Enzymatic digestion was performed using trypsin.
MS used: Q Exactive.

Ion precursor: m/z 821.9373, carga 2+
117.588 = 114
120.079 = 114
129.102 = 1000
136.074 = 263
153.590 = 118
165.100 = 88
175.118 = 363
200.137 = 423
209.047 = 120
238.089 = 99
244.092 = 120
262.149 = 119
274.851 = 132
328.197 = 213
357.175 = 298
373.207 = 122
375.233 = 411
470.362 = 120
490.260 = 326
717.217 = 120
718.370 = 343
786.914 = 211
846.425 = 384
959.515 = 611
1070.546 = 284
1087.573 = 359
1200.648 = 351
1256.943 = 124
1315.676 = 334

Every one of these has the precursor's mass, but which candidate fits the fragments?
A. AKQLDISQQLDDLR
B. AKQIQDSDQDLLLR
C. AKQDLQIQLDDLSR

Option C. Counting the matched b and y ions gives 5 for A, 5 for B and 12 for C.

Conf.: 99%
Identified fragments:
175.118: y1
200.137: b2
244.092: internal QD
262.149: y2
328.197: b3
357.175: internal QDL
375.233: y3
490.260: y4
718.370: y6
846.425: y7
959.515: y8
1070.546: y9-NH3
1087.573: y9
1200.648: y10
1315.676: y11